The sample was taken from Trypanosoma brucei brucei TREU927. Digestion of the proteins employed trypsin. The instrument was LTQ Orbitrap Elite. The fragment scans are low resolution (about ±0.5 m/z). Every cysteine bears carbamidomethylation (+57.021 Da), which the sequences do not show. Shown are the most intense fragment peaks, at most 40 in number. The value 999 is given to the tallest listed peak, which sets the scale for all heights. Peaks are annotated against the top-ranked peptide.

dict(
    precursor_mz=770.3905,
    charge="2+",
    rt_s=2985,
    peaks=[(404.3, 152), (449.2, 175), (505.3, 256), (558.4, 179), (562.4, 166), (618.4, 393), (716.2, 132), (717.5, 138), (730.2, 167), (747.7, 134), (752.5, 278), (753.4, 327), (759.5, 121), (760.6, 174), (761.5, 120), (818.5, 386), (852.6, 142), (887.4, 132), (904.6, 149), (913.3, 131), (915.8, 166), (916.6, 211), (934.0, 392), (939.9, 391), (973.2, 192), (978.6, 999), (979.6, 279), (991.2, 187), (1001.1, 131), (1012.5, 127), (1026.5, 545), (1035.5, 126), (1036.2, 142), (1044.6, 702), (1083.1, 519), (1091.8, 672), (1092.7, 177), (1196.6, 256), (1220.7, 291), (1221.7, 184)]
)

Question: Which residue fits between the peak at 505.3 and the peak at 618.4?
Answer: Delta = 113.1; match: leucine or isoleucine (L/I) (residue mass 113.1).

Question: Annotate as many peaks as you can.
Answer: 404.3 -> y4+, 505.3 -> y5+ +T, 618.4 -> y6+ +L, 717.5 -> y7+ +V, 818.5 -> y8+ +T, 978.6 -> y9+ +C, 1091.8 -> y10+ +L, 1220.7 -> y11+ +E, 449.2 -> b4+, 562.4 -> b5+ +L, 1035.5 -> b9+, 979.6 -> y9+ M+1, 1092.7 -> y10+ M+1, 1221.7 -> y11+ M+1

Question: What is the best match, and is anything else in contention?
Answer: YGVELCTVLTAEGK, probability 99%

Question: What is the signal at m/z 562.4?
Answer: Peak at m/z 562.4, assigned b5+: the first 5 residues (YGVEL), charge 1+.

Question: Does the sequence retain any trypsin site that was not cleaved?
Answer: Zero.

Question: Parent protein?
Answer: Uncharacterized protein (Tb07.13M20.300, Q57YB5), residues 978 to 991.